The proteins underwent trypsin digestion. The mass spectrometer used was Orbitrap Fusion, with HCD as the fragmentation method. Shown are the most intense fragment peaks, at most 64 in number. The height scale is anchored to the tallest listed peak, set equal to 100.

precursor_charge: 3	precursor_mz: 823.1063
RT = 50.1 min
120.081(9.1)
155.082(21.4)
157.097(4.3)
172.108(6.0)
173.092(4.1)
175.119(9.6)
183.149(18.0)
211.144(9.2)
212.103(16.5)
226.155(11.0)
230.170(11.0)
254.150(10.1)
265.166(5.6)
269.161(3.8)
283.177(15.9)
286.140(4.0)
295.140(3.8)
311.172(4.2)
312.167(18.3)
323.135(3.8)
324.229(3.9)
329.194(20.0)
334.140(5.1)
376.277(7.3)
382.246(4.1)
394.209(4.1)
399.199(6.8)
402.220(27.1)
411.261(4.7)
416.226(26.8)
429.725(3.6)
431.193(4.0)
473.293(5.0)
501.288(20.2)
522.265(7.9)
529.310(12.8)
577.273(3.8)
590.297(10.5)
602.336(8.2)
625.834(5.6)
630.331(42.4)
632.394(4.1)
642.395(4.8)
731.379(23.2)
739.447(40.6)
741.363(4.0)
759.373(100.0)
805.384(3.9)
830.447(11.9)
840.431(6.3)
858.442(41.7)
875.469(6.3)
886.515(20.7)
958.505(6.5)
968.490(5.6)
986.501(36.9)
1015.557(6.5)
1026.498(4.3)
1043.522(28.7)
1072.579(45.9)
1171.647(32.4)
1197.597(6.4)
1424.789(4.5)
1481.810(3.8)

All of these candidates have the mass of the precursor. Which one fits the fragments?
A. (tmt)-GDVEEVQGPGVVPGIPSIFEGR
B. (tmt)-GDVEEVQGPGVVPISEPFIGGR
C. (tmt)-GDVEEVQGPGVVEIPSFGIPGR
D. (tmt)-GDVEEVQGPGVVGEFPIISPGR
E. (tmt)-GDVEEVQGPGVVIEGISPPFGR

Choice D ((tmt)-GDVEEVQGPGVVGEFPIISPGR). Matched b and y ions by option: 14 for A, 13 for B, 15 for C, 20 for D and 14 for E.

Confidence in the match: 0.99
Fragment matches:
| m/z | ion |
|---|---|
| 120.081 | imm(F) |
| 155.082 | internal GP |
| 157.097 | internal GV |
| 175.119 | y1 |
| 183.149 | internal PI-CO |
| 211.144 | internal PI |
| 212.103 | internal GPG |
| 230.170 | tag ion |
| 254.150 | internal PGV |
| 286.140 | internal VGE |
| 311.172 | internal GPGV |
| 312.167 | y3-NH3 |
| 324.229 | internal PII |
| 329.194 | y3 |
| 334.140 | internal GEF |
| 399.199 | y4-NH3 |
| 402.220 | b2 |
| 411.261 | internal PIIS |
| 416.226 | y4 |
| 431.193 | internal GEFP |
| 473.293 | a3 |
| 501.288 | b3 |
| 529.310 | y5 |
| 602.336 | a4 |
| 630.331 | b4 |
| 642.395 | y6 |
| 731.379 | a5 |
| 739.447 | y7 |
| 741.363 | b5-H2O |
| 759.373 | b5 |
| 830.447 | a6 |
| 840.431 | b6-H2O |
| 858.442 | b6 |
| 886.515 | y8 |
| 958.505 | a7 |
| 968.490 | b7-H2O |
| 986.501 | b7 |
| 1015.557 | y9 |
| 1026.498 | b8-NH3 |
| 1043.522 | b8 |
| 1072.579 | y10 |
| 1171.647 | y11 |
| 1197.597 | b10 |
| 1424.789 | y14 |
| 1481.810 | y15 |